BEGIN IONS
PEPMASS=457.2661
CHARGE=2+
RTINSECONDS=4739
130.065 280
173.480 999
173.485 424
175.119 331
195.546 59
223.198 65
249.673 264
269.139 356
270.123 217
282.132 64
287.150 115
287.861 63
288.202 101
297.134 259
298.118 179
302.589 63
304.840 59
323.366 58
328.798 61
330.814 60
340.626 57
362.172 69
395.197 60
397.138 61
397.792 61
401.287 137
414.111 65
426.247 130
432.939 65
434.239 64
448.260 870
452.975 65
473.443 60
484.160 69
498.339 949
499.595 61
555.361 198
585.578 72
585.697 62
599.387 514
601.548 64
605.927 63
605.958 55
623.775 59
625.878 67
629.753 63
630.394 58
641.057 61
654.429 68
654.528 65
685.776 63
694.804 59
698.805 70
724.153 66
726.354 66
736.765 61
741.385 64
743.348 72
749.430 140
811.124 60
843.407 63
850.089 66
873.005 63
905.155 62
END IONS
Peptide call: QWTPLLR
Confidence: confident
Molecular formula: C43H68N12O10; Calculated mass: 912.5181 Da; Precursor mass error: -0.5 ppm; Cleavages seen: 5 of 6; Order taken from the database: Q1-W2
Matched peaks: y1 at 175.119, y2 at 288.202, y3 at 401.287, y4 at 498.339, y4²⁺ at 249.673, y5 at 599.387, b2-H2O at 297.134, b2-NH3 at 298.118, a2 at 287.150, prec-H2O²⁺ at 448.260

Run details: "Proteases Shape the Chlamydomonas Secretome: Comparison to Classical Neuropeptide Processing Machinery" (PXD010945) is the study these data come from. Source organism: Chlamydomonas reinhardtii. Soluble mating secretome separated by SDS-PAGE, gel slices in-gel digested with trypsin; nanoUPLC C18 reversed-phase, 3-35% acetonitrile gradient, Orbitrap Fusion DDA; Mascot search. Recorded for this sample: material: soluble secretome of mating gametes; extract: SDS-PAGE gel slice, tryptic digest. The protease here was trypsin. Acquisition details: instrument Orbitrap Fusion, fragmentation HCD.